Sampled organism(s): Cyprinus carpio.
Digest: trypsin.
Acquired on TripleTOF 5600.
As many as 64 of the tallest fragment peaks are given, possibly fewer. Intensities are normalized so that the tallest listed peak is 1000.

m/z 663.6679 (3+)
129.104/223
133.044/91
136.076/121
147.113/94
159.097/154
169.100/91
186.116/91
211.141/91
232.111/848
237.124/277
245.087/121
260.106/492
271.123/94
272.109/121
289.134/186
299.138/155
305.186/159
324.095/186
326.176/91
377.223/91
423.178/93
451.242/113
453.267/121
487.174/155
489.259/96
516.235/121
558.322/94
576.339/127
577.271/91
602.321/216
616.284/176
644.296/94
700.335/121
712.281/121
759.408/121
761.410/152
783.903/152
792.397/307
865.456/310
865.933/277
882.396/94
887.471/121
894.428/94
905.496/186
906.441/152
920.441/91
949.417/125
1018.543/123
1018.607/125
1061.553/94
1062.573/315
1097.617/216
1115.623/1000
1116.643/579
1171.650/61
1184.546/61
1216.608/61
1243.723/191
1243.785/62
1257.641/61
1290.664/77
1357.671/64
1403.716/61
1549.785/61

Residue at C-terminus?
K, lysine.

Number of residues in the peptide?
The peptide has 17 residues.

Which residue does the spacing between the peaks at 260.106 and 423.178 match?
The separation is 163.072, consistent with tyrosine (Y) at residue mass 163.063.

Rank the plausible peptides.
#1 C[+57.0215]VYYC[+57.0215]KPLLESGTLGTK | high, 99%

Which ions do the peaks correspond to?
129.104 y1-18 | 133.044 a1 | 136.076 Y immonium | 147.113 y1 | 232.111 a2 | 260.106 b2 | 289.134 internal-C[+57.0215]K | 305.186 y3 | 423.178 b3 | 558.322 y11(2+) | 576.339 y6 | 783.903 y14(2+) | 792.397 y8 | 865.456 y15(2+) | 887.471 y9-18 | 905.496 y9 | 1097.617 y11-18 | 1115.623 y11 | 1243.723 y12 | 1549.785 y14-17

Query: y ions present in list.
y1, y3, y6, y8, y9, y11, y12, y14 and y15.